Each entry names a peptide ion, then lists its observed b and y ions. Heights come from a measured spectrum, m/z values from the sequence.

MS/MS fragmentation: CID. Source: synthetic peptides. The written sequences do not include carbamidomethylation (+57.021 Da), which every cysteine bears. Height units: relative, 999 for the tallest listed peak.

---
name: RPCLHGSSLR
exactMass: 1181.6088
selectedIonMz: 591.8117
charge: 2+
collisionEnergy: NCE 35
ions:
  - [175.119, 148, "y1"]
  - [254.161, 111, "b2"]
  - [288.203, 222, "y2"]
  - [332.671, 74, "b5++"]
  - [361.182, 111, "b6++"]
  - [375.235, 222, "y3"]
  - [404.698, 592, "b7++"]
  - [414.192, 74, "b3"]
  - [448.214, 333, "b8++"]
  - [462.267, 74, "y4"]
  - [504.756, 222, "b9++"]
  - [513.761, 999, "y9++"]
  - [519.289, 222, "y5"]
  - [527.276, 222, "b4"]
  - [656.347, 222, "y6"]
  - [664.335, 296, "b5"]
  - [721.356, 37, "b6"]
  - [769.432, 185, "y7"]
  - [808.388, 111, "b7"]
  - [895.420, 185, "b8"]
  - [929.462, 222, "y8"]
  - [1008.504, 740, "b9"]
  - [1026.515, 740, "y9"]

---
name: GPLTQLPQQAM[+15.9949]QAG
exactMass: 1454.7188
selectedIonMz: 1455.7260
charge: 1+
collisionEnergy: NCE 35
ions:
  - [610.356, 30, "b6"]
  - [621.266, 20, "y6"]
  - [707.409, 40, "b7"]
  - [749.325, 20, "y7"]
  - [835.467, 60, "b8"]
  - [846.377, 999, "y8"]
  - [959.461, 210, "y9"]
  - [963.526, 140, "b9"]
  - [1034.563, 170, "b10"]
  - [1087.520, 20, "y10"]
  - [1181.598, 120, "b11"]
  - [1188.568, 50, "y11"]
  - [1301.652, 20, "y12"]
  - [1309.657, 180, "b12"]
  - [1380.694, 410, "b13"]

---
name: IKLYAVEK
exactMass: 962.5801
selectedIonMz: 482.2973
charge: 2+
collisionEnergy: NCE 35
ions:
  - [242.186, 190, "b2"]
  - [276.155, 10, "y2"]
  - [355.270, 60, "b3"]
  - [375.224, 20, "y3"]
  - [425.755, 320, "y7++"]
  - [446.261, 40, "y4"]
  - [609.324, 200, "y5"]
  - [688.439, 20, "b6"]
  - [722.408, 999, "y6"]
  - [817.482, 30, "b7"]
  - [850.503, 30, "y7"]

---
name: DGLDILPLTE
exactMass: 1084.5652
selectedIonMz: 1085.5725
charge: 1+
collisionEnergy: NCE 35
ions:
  - [401.167, 40, "b4"]
  - [459.245, 999, "y4"]
  - [514.251, 50, "b5"]
  - [572.329, 190, "y5"]
  - [627.335, 440, "b6"]
  - [685.413, 40, "y6"]
  - [724.388, 70, "b7"]
  - [837.472, 290, "b8"]
  - [913.524, 50, "y8"]
  - [938.519, 929, "b9"]
  - [970.546, 20, "y9"]

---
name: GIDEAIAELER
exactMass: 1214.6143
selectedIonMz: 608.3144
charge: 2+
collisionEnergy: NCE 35
ions:
  - [175.119, 20, "y1"]
  - [286.140, 60, "b3"]
  - [304.162, 220, "y2"]
  - [309.166, 20, "y5++"]
  - [401.227, 20, "y7++"]
  - [415.182, 80, "b4"]
  - [417.246, 280, "y3"]
  - [486.219, 240, "b5"]
  - [523.262, 90, "y9++"]
  - [546.288, 599, "y4"]
  - [579.804, 649, "y10++"]
  - [599.304, 849, "b6"]
  - [617.325, 999, "y5"]
  - [670.341, 370, "b7"]
  - [730.409, 529, "y6"]
  - [799.383, 220, "b8"]
  - [801.446, 220, "y7"]
  - [912.467, 250, "b9"]
  - [930.489, 60, "y8"]
  - [1041.510, 130, "b10"]
  - [1045.516, 170, "y9"]

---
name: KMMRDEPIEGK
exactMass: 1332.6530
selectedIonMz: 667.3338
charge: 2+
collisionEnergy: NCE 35
ions:
  - [204.134, 260, "y2"]
  - [260.143, 60, "b2"]
  - [333.177, 190, "y3"]
  - [391.183, 120, "b3"]
  - [446.261, 20, "y4"]
  - [472.246, 20, "y8++"]
  - [501.249, 10, "b8++"]
  - [537.766, 30, "y9++"]
  - [543.314, 999, "y5"]
  - [594.281, 80, "b10++"]
  - [603.286, 230, "y10++"]
  - [662.311, 10, "b5"]
  - [672.356, 140, "y6"]
  - [787.383, 519, "y7"]
  - [791.354, 390, "b6"]
  - [888.407, 10, "b7"]
  - [943.484, 120, "y8"]
  - [1001.491, 320, "b8"]
  - [1074.525, 260, "y9"]
  - [1130.533, 749, "b9"]
  - [1187.555, 100, "b10"]
  - [1205.565, 440, "y10"]

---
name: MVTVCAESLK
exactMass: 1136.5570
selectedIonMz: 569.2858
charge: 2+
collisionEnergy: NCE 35
ions:
  - [231.116, 210, "b2"]
  - [332.164, 90, "b3"]
  - [347.229, 70, "y3"]
  - [403.707, 20, "y7++"]
  - [431.232, 40, "b4"]
  - [454.231, 130, "y8++"]
  - [476.271, 30, "y4"]
  - [503.766, 20, "y9++"]
  - [547.309, 70, "y5"]
  - [662.300, 20, "b6"]
  - [707.339, 340, "y6"]
  - [791.343, 30, "b7"]
  - [806.408, 190, "y7"]
  - [907.455, 999, "y8"]
  - [991.459, 10, "b9"]
  - [1006.524, 50, "y9"]

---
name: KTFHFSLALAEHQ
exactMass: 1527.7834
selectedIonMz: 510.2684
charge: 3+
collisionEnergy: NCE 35
ions:
  - [147.076, 70, "y1"]
  - [242.611, 20, "y4++"]
  - [257.642, 50, "b4++"]
  - [284.135, 50, "y2"]
  - [299.153, 60, "y5++"]
  - [331.176, 50, "b5++"]
  - [334.672, 30, "y6++"]
  - [374.692, 90, "b6++"]
  - [377.218, 10, "b3"]
  - [391.214, 40, "y7++"]
  - [413.178, 120, "y3"]
  - [431.235, 300, "b7++"]
  - [434.730, 20, "y8++"]
  - [466.753, 420, "b8++"]
  - [484.215, 440, "y4"]
  - [514.277, 80, "b4"]
  - [523.295, 310, "b9++"]
  - [558.814, 110, "b10++"]
  - [576.793, 40, "y10++"]
  - [597.299, 360, "y5"]
  - [623.335, 50, "b11++"]
  - [650.328, 70, "y11++"]
  - [661.346, 30, "b5"]
  - [668.336, 270, "y6"]
  - [691.864, 999, "b12++"]
  - [700.852, 200, "y12++"]
  - [748.378, 30, "b6"]
  - [781.420, 90, "y7"]
  - [861.462, 40, "b7"]
  - [868.452, 60, "y8"]
  - [932.499, 50, "b8"]
  - [1015.521, 10, "y9"]

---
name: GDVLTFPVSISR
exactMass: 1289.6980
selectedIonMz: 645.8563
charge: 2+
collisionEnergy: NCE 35
ions:
  - [262.151, 50, "y2"]
  - [272.124, 130, "b3"]
  - [375.235, 30, "y3"]
  - [385.208, 150, "b4"]
  - [462.267, 70, "y4"]
  - [486.256, 390, "b5"]
  - [510.298, 80, "y9++"]
  - [559.832, 60, "y10++"]
  - [561.336, 20, "y5"]
  - [617.346, 10, "y11++"]
  - [633.324, 480, "b6"]
  - [658.388, 999, "y6"]
  - [730.377, 10, "b7"]
  - [805.457, 739, "y7"]
  - [829.445, 50, "b8"]
  - [906.504, 609, "y8"]
  - [916.477, 20, "b9"]
  - [1019.588, 140, "y9"]
  - [1029.562, 50, "b10"]

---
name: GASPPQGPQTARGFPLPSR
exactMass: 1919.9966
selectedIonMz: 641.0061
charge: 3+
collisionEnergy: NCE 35
ions:
  - [569.341, 999, "y5"]
  - [663.867, 20, "y12++"]
  - [676.839, 30, "b14++"]
  - [692.336, 40, "b8"]
  - [756.408, 40, "y14++"]
  - [804.934, 110, "y15++"]
  - [853.460, 100, "y16++"]
  - [896.976, 20, "y17++"]

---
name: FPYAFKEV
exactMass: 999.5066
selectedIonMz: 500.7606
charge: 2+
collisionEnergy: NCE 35
ions:
  - [245.128, 140, "b2"]
  - [247.129, 10, "y2"]
  - [375.224, 50, "y3"]
  - [377.700, 20, "b6++"]
  - [378.700, 130, "y6++"]
  - [408.192, 70, "b3"]
  - [427.226, 999, "y7++"]
  - [442.221, 140, "b7++"]
  - [479.229, 80, "b4"]
  - [522.292, 160, "y4"]
  - [593.329, 190, "y5"]
  - [626.297, 70, "b5"]
  - [754.392, 110, "b6"]
  - [756.393, 450, "y6"]
  - [853.445, 80, "y7"]
  - [883.435, 40, "b7"]

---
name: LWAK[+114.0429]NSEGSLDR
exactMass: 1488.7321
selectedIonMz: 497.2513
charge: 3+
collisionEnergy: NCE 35
ions:
  - [175.119, 10, "y1"]
  - [290.146, 20, "y2"]
  - [300.171, 220, "b2"]
  - [364.198, 10, "b5++"]
  - [371.208, 40, "b3"]
  - [382.183, 20, "y7++"]
  - [403.230, 40, "y3"]
  - [407.714, 20, "b6++"]
  - [439.204, 30, "y8++"]
  - [472.235, 150, "b7++"]
  - [490.262, 30, "y4"]
  - [547.283, 320, "y5"]
  - [560.273, 60, "y9++"]
  - [595.792, 999, "y10++"]
  - [613.346, 30, "b4"]
  - [658.318, 10, "b11++"]
  - [676.326, 40, "y6"]
  - [688.831, 90, "y11++"]
  - [727.389, 20, "b5"]
  - [763.358, 20, "y7"]
  - [877.401, 20, "y8"]

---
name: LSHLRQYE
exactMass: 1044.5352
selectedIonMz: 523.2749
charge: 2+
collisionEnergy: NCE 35
ions:
  - [201.123, 10, "b2"]
  - [311.124, 50, "y2"]
  - [338.182, 80, "b3"]
  - [368.217, 60, "b6++"]
  - [423.217, 999, "y6++"]
  - [439.182, 20, "y3"]
  - [449.748, 400, "b7++"]
  - [451.266, 70, "b4"]
  - [466.733, 290, "y7++"]
  - [595.283, 170, "y4"]
  - [607.367, 50, "b5"]
  - [708.367, 220, "y5"]
  - [735.426, 80, "b6"]
  - [845.426, 80, "y6"]
  - [898.489, 40, "b7"]
  - [932.458, 20, "y7"]

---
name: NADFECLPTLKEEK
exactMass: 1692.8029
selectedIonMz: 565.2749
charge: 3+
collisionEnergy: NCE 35
ions:
  - [186.087, 50, "b2"]
  - [276.155, 20, "y2"]
  - [301.114, 30, "b3"]
  - [422.742, 60, "y7++"]
  - [448.183, 10, "b4"]
  - [479.284, 10, "y8++"]
  - [533.293, 30, "y4"]
  - [559.300, 70, "y9++"]
  - [623.821, 130, "y10++"]
  - [697.355, 320, "y11++"]
  - [709.835, 30, "b12++"]
  - [747.425, 20, "y6"]
  - [754.869, 999, "y12++"]
  - [790.387, 90, "y13++"]
  - [844.477, 20, "y7"]